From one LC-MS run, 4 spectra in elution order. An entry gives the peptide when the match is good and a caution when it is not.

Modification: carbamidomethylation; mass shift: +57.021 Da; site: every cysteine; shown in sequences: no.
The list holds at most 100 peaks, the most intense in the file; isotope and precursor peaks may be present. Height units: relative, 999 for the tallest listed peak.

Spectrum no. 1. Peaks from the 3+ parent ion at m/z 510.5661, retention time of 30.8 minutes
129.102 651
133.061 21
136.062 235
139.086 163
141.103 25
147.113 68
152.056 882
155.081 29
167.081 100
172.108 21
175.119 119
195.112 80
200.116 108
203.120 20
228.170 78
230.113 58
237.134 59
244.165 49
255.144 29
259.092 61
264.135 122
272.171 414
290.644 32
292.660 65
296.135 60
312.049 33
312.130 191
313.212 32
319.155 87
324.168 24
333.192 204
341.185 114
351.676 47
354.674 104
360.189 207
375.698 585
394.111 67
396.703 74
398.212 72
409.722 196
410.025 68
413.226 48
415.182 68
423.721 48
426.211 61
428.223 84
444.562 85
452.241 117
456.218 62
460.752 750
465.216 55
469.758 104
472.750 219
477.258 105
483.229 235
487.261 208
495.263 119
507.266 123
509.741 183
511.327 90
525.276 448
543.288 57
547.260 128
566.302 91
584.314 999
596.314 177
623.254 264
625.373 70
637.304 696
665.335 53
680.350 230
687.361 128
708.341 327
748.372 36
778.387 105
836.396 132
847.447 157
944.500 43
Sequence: unassigned

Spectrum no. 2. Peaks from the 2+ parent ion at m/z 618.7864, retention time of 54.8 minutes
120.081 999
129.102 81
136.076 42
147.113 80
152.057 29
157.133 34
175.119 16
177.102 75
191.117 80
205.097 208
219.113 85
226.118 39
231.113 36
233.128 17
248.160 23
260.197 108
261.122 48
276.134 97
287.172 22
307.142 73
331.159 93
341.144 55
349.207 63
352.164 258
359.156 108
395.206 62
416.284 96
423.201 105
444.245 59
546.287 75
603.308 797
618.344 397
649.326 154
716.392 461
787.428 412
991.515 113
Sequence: FGFAIGS[+79.9663]QTTK
Conf.: high
Modified residues: phosphorylation on S7
Taxon: Homo sapiens
Labelled peaks: [(120.081, "immonium F"), (129.102, "y1-H2O"), (147.113, "y1"), (177.102, "a2"), (191.117, "FA-CO internal"), (205.097, "b2"), (219.113, "FA internal"), (248.160, "y2"), (276.134, "GFA internal"), (331.159, "QTT internal"), (349.207, "y3"), (352.164, "b3"), (395.206, "a4"), (423.201, "b4"), (546.287, "y5-H3PO4"), (603.308, "y6-H3PO4"), (716.392, "y7-H3PO4"), (787.428, "y8-H3PO4"), (991.515, "y10-H3PO4")]

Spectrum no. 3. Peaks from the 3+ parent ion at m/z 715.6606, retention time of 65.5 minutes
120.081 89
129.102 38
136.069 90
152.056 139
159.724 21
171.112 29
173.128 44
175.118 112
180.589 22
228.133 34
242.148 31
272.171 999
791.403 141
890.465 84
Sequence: S[+79.9663]LSTNGENMGLAVQYLDPR
Conf.: very low
Competing matches: SLS[+79.9663]TNGENMGLAVQYLDPR - very low; SLST[+79.9663]NGENMGLAVQYLDPR - very low
Labelled peaks, assuming the first: [(171.112, "GL internal"), (175.118, "y1"), (228.133, "VQ internal"), (242.148, "GLA internal"), (272.171, "y2"), (791.403, "y6"), (890.465, "y7")]

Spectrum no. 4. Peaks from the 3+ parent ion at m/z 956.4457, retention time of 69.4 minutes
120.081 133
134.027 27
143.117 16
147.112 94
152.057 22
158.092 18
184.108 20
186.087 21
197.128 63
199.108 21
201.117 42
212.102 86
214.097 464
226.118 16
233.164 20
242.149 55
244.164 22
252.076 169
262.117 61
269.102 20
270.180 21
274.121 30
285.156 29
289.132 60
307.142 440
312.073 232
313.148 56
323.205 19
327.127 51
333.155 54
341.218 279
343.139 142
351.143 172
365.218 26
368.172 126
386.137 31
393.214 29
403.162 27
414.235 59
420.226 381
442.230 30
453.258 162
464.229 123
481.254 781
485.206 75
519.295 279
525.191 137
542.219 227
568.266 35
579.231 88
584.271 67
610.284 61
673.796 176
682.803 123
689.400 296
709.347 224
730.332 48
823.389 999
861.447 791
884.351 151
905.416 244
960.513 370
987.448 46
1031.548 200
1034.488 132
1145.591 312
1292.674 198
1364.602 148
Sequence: [-17.0265]-QEMLQTEGSQCAKTFINLM[+15.9949]THICK
Conf.: low
Labelled peaks: [(120.081, "immonium F"), (147.112, "y1"), (289.132, "y2-H2O"), (307.142, "y2"), (420.226, "y3"), (485.206, "b4"), (1145.591, "y9")]

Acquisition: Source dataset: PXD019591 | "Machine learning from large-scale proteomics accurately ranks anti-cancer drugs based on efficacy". Sample: Homo sapiens. Proteomic and phosphoproteomic profiling of a panel of AML, esophageal and hepatocellular carcinoma cell lines, each grown in three independent cultures, to train a machine learning model that ranks anti-cancer drugs by efficacy. Runs are basal profiles without drug treatment. Recorded for this sample: material: cancer cell line. The peptides result from digestion with trypsin. For these measurements the instrument was Q Exactive Plus.